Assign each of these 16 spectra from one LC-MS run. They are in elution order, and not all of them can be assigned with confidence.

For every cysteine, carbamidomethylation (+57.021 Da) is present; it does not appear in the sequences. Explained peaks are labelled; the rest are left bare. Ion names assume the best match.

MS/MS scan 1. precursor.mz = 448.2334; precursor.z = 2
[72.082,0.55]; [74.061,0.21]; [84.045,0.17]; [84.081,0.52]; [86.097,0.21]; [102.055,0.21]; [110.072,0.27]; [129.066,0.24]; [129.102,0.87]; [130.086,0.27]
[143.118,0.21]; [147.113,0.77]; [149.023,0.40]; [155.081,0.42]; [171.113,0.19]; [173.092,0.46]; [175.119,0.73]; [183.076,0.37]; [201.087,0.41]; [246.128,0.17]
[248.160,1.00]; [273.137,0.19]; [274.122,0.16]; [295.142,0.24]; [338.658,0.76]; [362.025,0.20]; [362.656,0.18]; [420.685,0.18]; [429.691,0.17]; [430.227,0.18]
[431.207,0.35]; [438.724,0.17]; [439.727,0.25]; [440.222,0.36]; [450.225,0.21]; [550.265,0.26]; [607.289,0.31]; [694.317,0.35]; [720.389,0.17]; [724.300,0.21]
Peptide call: no confident match

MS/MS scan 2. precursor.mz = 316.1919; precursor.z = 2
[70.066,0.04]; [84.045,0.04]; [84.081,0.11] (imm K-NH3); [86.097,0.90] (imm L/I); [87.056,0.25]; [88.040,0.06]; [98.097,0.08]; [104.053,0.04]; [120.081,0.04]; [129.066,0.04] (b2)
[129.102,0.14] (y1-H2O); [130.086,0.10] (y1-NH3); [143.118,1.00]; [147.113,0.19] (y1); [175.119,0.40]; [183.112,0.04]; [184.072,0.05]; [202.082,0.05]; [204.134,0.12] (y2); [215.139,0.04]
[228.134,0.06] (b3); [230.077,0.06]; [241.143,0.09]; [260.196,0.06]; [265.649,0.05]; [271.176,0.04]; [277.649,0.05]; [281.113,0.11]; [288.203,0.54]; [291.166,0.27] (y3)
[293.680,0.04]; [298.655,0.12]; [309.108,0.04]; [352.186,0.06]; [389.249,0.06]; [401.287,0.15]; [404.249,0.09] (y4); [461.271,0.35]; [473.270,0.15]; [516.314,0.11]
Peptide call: GAVLSGK [leaning]

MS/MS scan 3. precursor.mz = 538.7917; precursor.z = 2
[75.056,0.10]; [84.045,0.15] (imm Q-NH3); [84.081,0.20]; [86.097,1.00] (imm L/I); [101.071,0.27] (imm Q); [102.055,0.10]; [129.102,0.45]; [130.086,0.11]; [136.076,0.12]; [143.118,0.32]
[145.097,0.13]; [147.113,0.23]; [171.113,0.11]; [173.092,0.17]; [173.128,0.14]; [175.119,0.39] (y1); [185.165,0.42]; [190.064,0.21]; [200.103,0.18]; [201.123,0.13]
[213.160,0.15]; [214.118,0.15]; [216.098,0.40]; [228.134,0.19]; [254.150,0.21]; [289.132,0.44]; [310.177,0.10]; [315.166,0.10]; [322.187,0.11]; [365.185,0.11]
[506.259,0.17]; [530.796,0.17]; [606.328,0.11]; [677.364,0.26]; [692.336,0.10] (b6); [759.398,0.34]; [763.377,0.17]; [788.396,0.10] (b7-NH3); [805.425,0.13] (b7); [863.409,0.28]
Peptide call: TISQDFLPR [doubtful]; VLEEGQVFR [doubtful]
The evidence is split between these peptides.

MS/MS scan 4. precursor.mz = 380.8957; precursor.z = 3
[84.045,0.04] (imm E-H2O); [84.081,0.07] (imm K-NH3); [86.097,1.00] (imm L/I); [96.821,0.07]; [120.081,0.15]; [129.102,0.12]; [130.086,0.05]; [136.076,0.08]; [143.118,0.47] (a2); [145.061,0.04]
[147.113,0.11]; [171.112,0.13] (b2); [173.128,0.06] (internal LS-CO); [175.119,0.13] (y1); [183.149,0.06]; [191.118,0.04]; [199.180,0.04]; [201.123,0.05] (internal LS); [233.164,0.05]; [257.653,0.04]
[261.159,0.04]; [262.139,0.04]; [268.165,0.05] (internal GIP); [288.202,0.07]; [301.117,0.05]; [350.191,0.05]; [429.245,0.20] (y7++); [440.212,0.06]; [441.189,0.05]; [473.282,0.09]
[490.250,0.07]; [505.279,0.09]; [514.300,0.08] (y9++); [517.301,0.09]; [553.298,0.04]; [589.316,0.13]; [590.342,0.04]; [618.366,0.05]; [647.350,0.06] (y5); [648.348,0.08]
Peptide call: LGIPLSEQKR [leaning]

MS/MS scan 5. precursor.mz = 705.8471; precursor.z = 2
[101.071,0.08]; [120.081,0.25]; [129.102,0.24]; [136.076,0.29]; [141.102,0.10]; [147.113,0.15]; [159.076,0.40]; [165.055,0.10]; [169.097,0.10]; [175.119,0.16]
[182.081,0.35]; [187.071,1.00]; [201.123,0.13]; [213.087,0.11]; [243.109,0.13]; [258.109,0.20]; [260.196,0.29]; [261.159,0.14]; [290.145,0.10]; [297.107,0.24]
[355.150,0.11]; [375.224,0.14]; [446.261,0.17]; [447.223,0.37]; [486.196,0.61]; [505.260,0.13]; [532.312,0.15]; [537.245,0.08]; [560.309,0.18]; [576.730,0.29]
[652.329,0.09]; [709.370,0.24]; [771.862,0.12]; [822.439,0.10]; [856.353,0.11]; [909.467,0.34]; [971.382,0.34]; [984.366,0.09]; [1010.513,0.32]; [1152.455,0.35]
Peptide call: unassigned

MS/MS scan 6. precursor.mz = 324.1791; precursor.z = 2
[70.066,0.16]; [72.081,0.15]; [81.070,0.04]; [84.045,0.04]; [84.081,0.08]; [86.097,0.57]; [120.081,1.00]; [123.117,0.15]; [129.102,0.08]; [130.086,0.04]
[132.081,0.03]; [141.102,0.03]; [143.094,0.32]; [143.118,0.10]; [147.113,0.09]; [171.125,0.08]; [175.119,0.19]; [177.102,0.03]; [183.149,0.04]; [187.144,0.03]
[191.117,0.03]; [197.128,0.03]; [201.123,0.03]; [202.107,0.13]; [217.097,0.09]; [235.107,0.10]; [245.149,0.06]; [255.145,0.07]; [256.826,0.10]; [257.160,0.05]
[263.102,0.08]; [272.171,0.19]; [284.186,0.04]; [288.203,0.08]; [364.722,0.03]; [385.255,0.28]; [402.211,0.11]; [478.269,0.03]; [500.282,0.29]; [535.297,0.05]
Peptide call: none found

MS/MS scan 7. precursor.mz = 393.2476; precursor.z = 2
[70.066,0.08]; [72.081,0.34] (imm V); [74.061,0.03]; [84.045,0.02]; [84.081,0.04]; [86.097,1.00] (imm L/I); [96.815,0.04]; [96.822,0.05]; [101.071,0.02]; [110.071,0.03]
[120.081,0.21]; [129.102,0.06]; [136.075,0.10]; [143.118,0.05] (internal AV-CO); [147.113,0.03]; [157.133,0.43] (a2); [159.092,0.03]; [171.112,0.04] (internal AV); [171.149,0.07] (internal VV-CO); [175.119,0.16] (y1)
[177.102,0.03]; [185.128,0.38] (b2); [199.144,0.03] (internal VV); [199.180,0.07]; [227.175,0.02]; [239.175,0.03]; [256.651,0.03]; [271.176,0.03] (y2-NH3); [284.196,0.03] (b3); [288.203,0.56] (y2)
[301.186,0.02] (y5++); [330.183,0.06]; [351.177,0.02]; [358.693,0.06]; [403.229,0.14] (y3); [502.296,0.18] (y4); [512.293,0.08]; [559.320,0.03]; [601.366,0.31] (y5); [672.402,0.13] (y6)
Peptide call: LAVVDLR [fairly confident]
Mass error: -0.1 ppm

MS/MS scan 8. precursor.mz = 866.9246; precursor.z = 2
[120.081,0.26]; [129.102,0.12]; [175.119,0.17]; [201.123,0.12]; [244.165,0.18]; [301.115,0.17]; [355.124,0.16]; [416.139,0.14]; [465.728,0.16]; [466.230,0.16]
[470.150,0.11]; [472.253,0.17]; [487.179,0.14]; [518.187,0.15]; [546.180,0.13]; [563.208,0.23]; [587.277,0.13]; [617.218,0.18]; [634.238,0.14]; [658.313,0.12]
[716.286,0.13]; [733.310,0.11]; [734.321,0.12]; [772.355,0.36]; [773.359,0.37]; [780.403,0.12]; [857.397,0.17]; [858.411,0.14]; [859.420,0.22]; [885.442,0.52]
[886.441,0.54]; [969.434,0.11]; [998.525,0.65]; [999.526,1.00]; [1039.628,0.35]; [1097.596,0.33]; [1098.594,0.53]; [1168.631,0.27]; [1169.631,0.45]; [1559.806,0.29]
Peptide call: none found
Several fragments fit a peptide of similar m/z: FDDNAAVIINADNNPK (2+, m/z 865.92): y2 244.165, y4 472.253, b5 563.208, y5 587.277, y6 658.313, b7 733.310, y7 772.355, y8 885.442, y9 998.525, y10 1097.596, y11 1168.631

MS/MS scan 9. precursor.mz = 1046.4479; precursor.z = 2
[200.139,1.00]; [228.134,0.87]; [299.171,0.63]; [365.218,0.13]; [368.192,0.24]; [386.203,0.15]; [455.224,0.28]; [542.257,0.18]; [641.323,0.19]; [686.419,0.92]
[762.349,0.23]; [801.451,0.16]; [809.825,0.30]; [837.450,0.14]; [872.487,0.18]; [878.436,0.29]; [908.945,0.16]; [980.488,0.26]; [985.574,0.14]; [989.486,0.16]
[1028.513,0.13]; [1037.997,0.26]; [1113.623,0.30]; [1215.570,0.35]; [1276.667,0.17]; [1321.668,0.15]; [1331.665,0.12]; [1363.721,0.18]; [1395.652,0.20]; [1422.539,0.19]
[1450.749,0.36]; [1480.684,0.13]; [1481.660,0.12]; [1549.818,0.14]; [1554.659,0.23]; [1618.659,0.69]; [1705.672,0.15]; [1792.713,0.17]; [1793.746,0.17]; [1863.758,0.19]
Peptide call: no peptide assigned

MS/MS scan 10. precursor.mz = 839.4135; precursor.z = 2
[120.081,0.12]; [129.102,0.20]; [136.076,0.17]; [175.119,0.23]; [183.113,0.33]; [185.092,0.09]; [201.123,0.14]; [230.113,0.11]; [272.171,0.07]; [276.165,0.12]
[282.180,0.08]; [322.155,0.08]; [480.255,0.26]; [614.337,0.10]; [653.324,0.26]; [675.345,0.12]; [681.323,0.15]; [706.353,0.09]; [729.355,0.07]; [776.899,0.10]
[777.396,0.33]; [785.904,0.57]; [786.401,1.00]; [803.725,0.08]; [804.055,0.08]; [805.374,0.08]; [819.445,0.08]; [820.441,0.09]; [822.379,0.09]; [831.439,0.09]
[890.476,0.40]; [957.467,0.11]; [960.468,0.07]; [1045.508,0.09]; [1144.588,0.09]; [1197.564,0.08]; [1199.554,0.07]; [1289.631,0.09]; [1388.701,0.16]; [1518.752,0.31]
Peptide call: no reliable match

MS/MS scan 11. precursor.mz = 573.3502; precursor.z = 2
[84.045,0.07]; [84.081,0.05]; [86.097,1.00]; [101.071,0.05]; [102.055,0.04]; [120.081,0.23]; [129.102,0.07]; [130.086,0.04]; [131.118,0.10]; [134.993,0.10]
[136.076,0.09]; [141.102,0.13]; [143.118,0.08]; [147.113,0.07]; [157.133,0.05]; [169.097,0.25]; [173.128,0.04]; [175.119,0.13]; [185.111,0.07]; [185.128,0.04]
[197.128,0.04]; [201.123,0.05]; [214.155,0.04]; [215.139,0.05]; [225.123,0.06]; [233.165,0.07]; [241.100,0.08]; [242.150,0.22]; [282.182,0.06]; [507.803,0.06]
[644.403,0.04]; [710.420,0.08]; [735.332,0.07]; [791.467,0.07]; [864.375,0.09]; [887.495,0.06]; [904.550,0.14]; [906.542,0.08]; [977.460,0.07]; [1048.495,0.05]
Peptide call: unassigned

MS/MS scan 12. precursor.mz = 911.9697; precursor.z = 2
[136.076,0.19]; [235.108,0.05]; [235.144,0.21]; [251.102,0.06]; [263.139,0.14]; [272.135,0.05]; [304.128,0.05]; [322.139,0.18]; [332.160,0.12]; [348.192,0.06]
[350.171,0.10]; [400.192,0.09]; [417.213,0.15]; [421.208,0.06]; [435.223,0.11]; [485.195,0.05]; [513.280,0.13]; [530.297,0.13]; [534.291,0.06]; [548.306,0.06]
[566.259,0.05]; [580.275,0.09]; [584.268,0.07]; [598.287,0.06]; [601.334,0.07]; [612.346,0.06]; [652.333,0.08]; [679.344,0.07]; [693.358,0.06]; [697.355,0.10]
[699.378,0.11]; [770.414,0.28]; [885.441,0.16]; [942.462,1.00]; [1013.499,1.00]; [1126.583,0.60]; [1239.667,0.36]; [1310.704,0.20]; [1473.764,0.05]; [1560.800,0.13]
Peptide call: not identified

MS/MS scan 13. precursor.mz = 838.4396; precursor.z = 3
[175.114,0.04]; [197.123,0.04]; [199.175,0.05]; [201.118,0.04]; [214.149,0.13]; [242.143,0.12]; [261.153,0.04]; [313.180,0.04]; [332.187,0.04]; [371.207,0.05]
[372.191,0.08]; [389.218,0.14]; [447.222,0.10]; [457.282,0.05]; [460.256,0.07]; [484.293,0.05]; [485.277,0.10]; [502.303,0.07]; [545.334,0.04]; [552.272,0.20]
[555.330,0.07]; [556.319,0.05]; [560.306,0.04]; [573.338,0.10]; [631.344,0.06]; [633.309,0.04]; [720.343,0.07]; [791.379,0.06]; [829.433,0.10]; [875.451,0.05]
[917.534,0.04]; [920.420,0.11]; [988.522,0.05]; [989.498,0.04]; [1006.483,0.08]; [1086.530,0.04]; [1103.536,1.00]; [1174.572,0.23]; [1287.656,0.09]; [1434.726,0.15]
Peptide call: no reliable match

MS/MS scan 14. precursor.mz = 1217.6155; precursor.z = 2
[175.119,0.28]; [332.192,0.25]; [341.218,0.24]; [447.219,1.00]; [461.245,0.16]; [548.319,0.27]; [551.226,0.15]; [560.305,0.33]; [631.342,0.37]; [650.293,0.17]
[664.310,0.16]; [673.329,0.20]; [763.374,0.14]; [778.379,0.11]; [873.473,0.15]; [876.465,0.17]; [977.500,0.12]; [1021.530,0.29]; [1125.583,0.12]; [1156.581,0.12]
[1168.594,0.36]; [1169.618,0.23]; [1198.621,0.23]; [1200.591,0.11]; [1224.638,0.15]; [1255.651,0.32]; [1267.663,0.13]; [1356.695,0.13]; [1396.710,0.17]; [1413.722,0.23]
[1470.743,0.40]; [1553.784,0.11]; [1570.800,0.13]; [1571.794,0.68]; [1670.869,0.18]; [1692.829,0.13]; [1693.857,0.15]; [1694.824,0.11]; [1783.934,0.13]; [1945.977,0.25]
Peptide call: no confident match

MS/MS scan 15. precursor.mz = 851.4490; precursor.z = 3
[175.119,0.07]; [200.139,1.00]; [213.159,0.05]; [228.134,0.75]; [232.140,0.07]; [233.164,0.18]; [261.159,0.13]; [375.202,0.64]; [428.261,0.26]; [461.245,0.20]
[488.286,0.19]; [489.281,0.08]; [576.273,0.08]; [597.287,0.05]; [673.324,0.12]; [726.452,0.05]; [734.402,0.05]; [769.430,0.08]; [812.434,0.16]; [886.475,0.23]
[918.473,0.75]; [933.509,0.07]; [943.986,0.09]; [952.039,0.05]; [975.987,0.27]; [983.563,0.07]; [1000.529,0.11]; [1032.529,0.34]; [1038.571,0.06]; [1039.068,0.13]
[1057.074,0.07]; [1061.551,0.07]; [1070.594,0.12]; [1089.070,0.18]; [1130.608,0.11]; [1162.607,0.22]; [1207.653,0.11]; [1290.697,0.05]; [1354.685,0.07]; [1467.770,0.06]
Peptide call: no confident match

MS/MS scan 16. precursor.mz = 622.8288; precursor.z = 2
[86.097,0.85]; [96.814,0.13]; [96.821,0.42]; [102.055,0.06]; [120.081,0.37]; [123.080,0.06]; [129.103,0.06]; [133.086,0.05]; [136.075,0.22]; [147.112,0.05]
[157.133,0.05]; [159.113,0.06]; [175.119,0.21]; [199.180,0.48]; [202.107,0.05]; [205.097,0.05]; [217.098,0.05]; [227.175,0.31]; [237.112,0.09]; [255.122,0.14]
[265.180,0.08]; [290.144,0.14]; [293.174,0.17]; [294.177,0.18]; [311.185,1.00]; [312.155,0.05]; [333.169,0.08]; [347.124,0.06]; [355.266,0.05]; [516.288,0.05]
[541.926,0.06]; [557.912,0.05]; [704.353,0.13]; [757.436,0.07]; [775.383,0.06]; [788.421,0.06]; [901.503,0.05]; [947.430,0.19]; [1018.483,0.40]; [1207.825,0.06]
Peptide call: none found

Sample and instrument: Sample conditions: organism: Synechococcus; treatment: cyanophage infection. The enzyme used for digestion was trypsin. These are HCD spectra acquired on Q Exactive.